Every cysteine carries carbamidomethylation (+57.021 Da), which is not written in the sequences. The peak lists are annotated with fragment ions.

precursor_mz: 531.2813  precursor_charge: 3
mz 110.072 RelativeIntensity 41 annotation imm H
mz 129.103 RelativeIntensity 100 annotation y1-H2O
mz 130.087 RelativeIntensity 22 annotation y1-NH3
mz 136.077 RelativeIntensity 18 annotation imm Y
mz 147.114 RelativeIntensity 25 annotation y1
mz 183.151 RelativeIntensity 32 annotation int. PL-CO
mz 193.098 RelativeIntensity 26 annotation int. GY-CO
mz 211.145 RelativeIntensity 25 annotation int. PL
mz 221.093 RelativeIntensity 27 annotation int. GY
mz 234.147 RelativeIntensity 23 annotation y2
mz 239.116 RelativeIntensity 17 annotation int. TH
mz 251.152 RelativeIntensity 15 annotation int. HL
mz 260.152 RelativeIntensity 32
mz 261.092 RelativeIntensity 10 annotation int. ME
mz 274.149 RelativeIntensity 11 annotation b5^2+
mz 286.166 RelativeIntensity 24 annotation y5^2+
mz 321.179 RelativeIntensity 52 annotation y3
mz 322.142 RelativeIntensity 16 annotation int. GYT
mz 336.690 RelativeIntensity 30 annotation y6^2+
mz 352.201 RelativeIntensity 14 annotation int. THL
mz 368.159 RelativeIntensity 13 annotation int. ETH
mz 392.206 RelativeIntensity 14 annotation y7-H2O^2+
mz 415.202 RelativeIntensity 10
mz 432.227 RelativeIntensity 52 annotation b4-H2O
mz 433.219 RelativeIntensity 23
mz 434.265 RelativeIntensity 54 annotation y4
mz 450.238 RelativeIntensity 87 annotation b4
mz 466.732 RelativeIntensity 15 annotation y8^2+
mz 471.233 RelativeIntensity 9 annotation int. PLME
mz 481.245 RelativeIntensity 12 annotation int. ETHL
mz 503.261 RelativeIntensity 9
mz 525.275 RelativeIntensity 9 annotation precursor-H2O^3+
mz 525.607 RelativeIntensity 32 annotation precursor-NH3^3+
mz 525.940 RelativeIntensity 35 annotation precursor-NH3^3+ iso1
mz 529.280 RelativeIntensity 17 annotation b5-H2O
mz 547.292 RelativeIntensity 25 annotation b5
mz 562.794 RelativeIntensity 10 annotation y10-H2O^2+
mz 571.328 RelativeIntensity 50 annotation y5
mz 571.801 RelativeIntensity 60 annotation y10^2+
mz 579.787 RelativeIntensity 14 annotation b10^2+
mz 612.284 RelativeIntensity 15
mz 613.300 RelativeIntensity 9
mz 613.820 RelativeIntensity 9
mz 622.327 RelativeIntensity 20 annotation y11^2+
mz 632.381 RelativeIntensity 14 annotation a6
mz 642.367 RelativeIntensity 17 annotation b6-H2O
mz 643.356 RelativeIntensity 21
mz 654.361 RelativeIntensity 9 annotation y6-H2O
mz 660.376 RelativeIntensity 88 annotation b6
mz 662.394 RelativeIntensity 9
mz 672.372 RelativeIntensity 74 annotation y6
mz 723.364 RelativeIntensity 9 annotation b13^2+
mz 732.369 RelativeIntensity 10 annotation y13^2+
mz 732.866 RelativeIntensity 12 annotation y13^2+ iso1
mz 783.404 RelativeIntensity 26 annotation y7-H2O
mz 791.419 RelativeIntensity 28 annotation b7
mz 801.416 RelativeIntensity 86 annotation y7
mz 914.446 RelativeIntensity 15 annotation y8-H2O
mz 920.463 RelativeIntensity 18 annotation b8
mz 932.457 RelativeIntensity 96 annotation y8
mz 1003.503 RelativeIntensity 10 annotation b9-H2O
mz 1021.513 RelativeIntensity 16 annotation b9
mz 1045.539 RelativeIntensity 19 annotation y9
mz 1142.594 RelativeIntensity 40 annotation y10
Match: KGYTPLMETHLSSK
Confidence: very high, 99%
Molecular formula: C70H114N18O22S
Monoisotopic mass: 1590.8076 Da
Error: +9.1 ppm
Cleavages seen: 12 of 13
Source protein: L-dopachrome tautomerase (DCT, P40126)
Position in protein: 500-513
Organism: Homo sapiens

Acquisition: The sample was obtained from Homo sapiens. Peptides were produced with trypsin as the protease. Fragmentation: HCD.